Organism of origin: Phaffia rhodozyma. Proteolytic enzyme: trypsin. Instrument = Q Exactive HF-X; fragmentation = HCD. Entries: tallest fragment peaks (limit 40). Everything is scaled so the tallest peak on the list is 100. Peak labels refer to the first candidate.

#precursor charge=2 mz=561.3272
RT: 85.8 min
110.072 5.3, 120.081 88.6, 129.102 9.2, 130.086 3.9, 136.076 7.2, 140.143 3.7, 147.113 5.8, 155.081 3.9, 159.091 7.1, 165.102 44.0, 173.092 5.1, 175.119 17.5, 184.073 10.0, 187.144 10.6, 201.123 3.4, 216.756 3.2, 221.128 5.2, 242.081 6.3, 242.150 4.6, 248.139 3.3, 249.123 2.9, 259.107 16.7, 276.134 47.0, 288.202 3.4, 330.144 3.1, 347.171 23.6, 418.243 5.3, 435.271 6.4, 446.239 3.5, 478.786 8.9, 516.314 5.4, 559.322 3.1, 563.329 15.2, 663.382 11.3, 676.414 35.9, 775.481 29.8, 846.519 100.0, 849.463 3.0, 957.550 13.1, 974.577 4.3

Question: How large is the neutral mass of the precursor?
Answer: From (m/z − 1.00728) × 2 we get 1120.640 Da.

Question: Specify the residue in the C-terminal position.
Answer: The residue is arginine (R).

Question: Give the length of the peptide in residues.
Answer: 9 residues long.

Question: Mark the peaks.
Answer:
imm F: 120.081
y1: 175.119
int(IQ): 242.150
a2: 248.139
b2-NH3: 259.107
b2: 276.134
y2: 288.202
b3-NH3: 330.144
b3: 347.171
y3-NH3: 418.243
y3: 435.271
b4: 446.239
b5: 559.322
y4: 563.329
y5: 676.414
y6: 775.481
y7: 846.519
y8-NH3: 957.550
y8: 974.577

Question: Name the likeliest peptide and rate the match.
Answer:
1. FQAVIQFLR | high, 99%

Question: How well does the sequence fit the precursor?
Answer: Error +0.5 ppm vs. calculated m/z 561.3269.

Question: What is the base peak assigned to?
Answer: At m/z 846.519 the ion is y7, which denotes the last 7 residues (AVIQFLR), charge 1+.

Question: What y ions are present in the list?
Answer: y1, y2, y3, y4, y5, y6, y7 and y8.